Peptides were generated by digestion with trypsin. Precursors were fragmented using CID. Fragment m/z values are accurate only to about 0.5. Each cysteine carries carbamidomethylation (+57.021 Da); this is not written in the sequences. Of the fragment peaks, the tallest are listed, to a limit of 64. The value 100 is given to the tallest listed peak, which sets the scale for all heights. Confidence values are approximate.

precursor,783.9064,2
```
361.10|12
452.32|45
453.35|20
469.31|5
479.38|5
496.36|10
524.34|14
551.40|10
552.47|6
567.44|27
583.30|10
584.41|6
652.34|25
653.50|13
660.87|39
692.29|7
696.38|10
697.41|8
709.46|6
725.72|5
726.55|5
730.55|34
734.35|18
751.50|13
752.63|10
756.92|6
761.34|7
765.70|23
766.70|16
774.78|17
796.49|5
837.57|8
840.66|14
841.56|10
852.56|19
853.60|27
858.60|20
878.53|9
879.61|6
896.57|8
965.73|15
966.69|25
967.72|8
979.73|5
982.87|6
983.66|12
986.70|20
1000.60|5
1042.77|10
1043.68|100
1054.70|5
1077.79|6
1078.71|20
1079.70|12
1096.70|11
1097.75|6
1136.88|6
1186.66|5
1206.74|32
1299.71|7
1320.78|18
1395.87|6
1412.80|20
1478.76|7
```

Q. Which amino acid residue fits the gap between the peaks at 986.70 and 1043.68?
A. gap=56.98; residue=glycine (G); residue mass=57.02

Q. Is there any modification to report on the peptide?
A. Yes - a heavy SILAC label on K13.

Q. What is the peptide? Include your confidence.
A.
1. VFNYGQQYGELIK[+8.0142] (confident, 99%)

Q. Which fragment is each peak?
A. a4 = 496.36; b4 = 524.34; y5 = 567.44; y11(2+) = 660.87; b6-NH3 = 692.29; b6 = 709.46; y6 = 730.55; b7 = 837.57; y7-H2O = 840.66; y7 = 858.60; y8 = 986.70; b8 = 1000.60; y9 = 1043.68; b10 = 1186.66; y10 = 1206.74; b11 = 1299.71; y11 = 1320.78; b12-NH3 = 1395.87; b12 = 1412.80

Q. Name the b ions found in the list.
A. b4, b6, b7, b8, b10, b11 and b12.

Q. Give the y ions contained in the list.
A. y5, y6, y7, y8, y9, y10 and y11.